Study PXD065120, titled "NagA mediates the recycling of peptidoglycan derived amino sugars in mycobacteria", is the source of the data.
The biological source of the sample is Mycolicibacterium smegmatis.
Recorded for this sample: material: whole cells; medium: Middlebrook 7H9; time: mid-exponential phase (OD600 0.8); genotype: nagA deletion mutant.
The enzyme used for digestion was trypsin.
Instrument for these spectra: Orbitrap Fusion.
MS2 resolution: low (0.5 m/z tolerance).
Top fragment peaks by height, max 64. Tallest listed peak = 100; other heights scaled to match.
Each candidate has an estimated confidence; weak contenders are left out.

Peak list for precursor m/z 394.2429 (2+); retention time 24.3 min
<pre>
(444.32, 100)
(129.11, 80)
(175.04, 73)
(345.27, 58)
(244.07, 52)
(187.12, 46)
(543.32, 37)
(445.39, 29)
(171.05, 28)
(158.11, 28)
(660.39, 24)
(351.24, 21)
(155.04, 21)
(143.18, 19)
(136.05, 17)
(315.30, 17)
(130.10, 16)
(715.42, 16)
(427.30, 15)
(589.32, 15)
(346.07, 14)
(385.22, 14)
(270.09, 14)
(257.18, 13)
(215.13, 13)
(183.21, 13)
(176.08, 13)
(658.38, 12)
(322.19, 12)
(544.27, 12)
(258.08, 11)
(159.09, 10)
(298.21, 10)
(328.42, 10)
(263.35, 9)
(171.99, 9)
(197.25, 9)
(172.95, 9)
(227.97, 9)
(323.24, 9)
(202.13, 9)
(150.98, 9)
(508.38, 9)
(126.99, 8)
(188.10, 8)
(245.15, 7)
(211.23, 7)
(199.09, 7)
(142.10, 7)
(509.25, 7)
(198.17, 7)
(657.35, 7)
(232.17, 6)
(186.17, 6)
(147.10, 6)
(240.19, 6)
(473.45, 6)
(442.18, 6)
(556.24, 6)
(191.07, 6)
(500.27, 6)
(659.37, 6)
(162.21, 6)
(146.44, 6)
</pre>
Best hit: KEGKIGR
Posterior probability: 0.99
Mods: none
Intensity explained: 22%
Bond coverage: 4 of 6
Species: Mycolicibacterium smegmatis
Observed mass: 786.471 Da
Peaks accounted for:
<pre>
(444.32, 100) (?)
(129.11, 80) (?)
(175.04, 73) (y1+)
(345.27, 58) (y3+)
(244.07, 52) (?)
(187.12, 46) (?)
(543.32, 37) (?)
(445.39, 29) (?)
(171.05, 28) (?)
(158.11, 28) (y1-NH3+)
(660.39, 24) (?)
(351.24, 21) (?)
(155.04, 21) (?)
(143.18, 19) (?)
(136.05, 17) (?)
(315.30, 17) (b3+)
(130.10, 16) (?)
(715.42, 16) (?)
(427.30, 15) (?)
(589.32, 15) (?)
(346.07, 14) (?)
(385.22, 14) (prec-H2O++)
(270.09, 14) (?)
(257.18, 13) (?)
(215.13, 13) (y2-NH3+)
(183.21, 13) (?)
(176.08, 13) (?)
(658.38, 12) (?)
(322.19, 12) (?)
(544.27, 12) (?)
(258.08, 11) (?)
(159.09, 10) (?)
(298.21, 10) (b3-NH3+)
(328.42, 10) (?)
(263.35, 9) (?)
(171.99, 9) (?)
(197.25, 9) (?)
(172.95, 9) (?)
(227.97, 9) (?)
(323.24, 9) (?)
(202.13, 9) (?)
(150.98, 9) (?)
(508.38, 9) (?)
(126.99, 8) (?)
(188.10, 8) (?)
(245.15, 7) (?)
(211.23, 7) (?)
(199.09, 7) (?)
(142.10, 7) (?)
(509.25, 7) (?)
(198.17, 7) (?)
(657.35, 7) (?)
(232.17, 6) (y2+)
(186.17, 6) (?)
(147.10, 6) (?)
(240.19, 6) (b2-H2O+)
(473.45, 6) (y4+)
(442.18, 6) (?)
(556.24, 6) (b5+)
(191.07, 6) (?)
(500.27, 6) (?)
(659.37, 6) (?)
(162.21, 6) (?)
(146.44, 6) (?)
</pre>